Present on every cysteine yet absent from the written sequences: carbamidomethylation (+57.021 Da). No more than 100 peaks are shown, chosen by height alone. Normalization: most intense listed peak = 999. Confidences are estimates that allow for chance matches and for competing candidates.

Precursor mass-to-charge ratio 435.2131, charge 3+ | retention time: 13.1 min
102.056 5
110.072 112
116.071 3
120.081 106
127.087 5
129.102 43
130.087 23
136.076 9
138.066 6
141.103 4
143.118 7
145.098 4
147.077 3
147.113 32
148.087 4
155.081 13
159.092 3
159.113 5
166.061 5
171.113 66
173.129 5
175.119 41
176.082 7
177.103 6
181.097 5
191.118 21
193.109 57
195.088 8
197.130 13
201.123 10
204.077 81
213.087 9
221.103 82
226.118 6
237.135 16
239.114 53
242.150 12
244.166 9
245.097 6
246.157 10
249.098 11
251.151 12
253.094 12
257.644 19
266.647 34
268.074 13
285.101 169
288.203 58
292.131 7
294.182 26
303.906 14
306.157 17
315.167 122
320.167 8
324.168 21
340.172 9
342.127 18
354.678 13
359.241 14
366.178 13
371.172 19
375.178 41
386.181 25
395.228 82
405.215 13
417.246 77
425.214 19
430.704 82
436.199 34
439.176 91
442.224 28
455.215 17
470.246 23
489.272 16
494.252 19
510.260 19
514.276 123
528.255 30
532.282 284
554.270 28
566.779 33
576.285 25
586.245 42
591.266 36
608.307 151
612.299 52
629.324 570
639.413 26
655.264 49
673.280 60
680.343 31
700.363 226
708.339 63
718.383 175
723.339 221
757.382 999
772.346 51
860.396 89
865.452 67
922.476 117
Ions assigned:
- 147.113: y1+ +K
- 294.182: y2+ +F
- 395.228: y3+ +T
- 532.282: y4+ +H
- 266.647: y4++
- 718.383: y6+ +SV
- 865.452: y7+ +F
- 922.476: y8+ +G
- 285.101: b2+ +HM[Oxidation]
- 439.176: b4+ +PG
- 586.245: b5+ +F
- 673.280: b6+ +S
- 772.346: b7+ +V
- 129.102: y1-H2O+
- 130.087: y1-NH3+
- 514.276: y4-H2O+
- 257.644: y4-H2O++
- 221.103: b2-CH4SO+
- 375.178: b4-CH4SO+
- 655.264: b6-H2O+
- 292.131: internal GFS
- 306.157: internal SVH-H2O
- 324.168: internal SVH
- 386.181: internal HTF
- 425.214: internal SVHT
- 110.072: Imm-H
- 120.081: Imm-F
Proposed sequence: HM[Oxidation]PGFSVHTFK
ID confidence: 0.99
Mass error: -0.3 ppm
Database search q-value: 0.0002
From protein: catalase (PPAR00522_LOCUS17514, A0A7S0VC05)
Position in protein: 88-98
Precursor neutral mass: 1302.617 Da
Order not fixed by the main ion series: H1-M2

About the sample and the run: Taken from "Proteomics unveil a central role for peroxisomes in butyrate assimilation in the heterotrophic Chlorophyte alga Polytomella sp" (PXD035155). The specimen is from Polytomella sp. SAG 198.80. The sample: strain: SAG 198.80; material: cells; medium: HBP medium with butyrate (1 gC/L); time: exponential growth phase. Protease: trypsin. Measured on Q Exactive HF.